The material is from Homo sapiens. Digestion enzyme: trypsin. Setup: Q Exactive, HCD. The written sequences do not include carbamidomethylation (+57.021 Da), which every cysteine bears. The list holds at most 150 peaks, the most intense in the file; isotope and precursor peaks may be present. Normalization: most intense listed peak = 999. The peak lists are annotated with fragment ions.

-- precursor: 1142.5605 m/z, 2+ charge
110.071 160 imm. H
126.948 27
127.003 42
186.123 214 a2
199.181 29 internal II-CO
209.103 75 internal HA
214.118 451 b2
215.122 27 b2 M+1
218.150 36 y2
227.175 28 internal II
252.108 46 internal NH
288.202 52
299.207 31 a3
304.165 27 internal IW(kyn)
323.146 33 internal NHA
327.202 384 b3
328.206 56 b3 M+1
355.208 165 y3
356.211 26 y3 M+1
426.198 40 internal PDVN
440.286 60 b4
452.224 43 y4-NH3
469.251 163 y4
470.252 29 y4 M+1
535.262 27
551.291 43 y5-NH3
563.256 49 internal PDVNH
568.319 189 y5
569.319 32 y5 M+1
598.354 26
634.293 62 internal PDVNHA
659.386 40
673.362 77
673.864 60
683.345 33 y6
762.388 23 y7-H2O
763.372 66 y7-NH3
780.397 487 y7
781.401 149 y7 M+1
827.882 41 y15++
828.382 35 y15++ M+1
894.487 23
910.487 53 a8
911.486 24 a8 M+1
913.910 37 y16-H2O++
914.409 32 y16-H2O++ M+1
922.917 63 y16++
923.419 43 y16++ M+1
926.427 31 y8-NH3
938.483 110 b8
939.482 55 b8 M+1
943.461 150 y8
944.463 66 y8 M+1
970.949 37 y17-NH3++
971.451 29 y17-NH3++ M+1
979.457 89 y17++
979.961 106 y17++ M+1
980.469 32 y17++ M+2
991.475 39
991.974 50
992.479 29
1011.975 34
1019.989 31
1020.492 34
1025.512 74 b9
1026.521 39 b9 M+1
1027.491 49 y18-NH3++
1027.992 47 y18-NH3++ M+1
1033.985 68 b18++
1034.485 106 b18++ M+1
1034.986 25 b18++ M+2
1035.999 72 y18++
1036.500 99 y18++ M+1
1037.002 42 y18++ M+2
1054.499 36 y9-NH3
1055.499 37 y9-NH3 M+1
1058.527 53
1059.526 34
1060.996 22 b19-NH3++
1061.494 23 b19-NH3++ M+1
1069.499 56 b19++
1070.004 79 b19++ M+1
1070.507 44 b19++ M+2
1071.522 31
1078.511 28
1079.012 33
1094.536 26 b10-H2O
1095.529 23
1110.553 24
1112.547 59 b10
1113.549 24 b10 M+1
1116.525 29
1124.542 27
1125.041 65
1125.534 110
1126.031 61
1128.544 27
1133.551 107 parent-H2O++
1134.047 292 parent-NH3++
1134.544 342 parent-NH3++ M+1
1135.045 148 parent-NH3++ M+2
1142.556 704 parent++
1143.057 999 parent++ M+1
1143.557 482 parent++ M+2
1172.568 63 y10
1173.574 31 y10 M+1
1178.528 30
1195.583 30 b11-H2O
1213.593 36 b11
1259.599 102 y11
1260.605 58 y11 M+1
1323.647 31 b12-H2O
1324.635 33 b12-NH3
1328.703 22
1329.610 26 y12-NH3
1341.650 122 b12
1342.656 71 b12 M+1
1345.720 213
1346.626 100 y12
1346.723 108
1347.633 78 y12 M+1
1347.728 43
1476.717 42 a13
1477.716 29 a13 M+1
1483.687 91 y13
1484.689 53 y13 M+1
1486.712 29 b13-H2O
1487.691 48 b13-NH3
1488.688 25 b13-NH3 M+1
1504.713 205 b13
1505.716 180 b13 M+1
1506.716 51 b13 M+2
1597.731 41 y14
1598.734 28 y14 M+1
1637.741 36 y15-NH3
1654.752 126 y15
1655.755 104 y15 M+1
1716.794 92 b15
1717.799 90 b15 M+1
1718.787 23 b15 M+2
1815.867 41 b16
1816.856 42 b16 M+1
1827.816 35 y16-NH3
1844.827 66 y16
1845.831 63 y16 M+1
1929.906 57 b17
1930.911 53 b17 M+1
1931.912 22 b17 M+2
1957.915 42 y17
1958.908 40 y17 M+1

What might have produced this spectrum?
NVIIW(kyn)GNHSSTQYPDVNHAK (0.90)

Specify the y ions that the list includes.
y2, y3, y4, y5, y6, y7, y8, y10, y11, y12, y13, y14, y15, y16, y17 and y18.

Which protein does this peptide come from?
Malate dehydrogenase, cytoplasmic (MDH1, P40925), residues 180 to 199.

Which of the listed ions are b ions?
b2, b3, b4, b8, b9, b10, b11, b12, b13, b15, b16, b17, b18 and b19.

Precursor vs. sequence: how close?
Theory gives m/z 1142.5589; the error is then +1.4 ppm.